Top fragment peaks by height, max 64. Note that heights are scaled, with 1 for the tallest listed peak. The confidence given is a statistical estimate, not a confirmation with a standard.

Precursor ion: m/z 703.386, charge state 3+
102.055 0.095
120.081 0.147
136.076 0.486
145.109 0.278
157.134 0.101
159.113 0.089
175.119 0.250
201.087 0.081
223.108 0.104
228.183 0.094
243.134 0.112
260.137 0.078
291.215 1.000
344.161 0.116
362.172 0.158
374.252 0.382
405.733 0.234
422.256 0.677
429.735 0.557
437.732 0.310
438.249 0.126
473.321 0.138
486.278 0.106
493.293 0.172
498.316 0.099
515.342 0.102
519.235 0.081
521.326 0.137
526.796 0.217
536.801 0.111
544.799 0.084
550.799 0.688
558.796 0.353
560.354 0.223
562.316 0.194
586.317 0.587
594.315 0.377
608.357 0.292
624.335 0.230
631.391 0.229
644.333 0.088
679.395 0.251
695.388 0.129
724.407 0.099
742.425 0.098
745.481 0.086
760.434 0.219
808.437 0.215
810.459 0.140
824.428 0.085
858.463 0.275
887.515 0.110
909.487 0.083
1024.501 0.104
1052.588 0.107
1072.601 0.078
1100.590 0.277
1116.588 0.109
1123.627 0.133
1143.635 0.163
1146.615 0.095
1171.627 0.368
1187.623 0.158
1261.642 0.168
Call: (+144.10)-TIRPM(+15.99)DIEAIEASVMK(+144.10)
Confidence: moderate
Not ruled out: (+144.10)-TIRPMDIEAIEASVM(+15.99)K(+144.10) (very weak)
Localization is not certain.
Protein: Pyruvate dehydrogenase E1 component subunit beta, mitochondrial (Pdhb, Q9D051)
Protein's organism: Mus musculus
Observed mass: 2107.136 Da
Matched peaks, assuming the first:
291.215,y1
422.256,y2
594.315,b9^2
558.796,b8^2
437.732,b6^2
608.357,y4
145.109,whole tag
679.395,y5
808.437,y6
1187.623,b9
810.459,b6-64
521.326,y3
1123.627,b9-64
1116.588,b8
1052.588,b8-64
515.342,b3
498.316,b3-17
102.055,imm(E)

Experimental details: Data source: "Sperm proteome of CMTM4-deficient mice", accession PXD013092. Taxonomy: Mus musculus. Conditions of this sample: material: sperm; itraq mix: Cmtm4 knockout and wild type. Proteins were subjected to digestion with trypsin. The spectra were recorded on Q Exactive.